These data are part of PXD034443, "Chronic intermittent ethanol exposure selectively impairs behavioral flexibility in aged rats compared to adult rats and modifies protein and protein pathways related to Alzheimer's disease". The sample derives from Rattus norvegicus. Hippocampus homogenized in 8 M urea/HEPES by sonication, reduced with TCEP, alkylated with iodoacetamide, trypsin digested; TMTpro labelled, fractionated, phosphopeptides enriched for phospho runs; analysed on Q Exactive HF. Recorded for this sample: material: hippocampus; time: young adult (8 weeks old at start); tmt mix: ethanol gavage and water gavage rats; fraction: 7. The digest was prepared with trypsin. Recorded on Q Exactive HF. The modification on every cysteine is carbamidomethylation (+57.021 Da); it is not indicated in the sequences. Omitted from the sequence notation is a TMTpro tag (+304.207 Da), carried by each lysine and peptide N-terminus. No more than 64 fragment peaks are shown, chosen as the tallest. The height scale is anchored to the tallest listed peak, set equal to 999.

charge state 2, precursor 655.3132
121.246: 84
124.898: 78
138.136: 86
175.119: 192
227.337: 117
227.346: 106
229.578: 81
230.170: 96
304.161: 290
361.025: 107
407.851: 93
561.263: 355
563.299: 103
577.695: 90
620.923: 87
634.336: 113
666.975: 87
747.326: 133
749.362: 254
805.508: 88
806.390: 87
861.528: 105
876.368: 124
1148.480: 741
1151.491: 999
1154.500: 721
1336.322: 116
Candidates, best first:
1. EEADQEER: 99%
Formula: C46[13C]7H85N13[15N]2O23; Calculated monoisotopic mass: 1308.6118 Da; Mass error: +0.0 ppm; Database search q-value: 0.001; Order not fixed by the main ion series: Q5-E6
Peak annotations:
y1+	175.119
y2+	304.161
y4+	561.263
y6+	747.326
y7+	876.368
b2+	563.299
b3+	634.336
b4+	749.362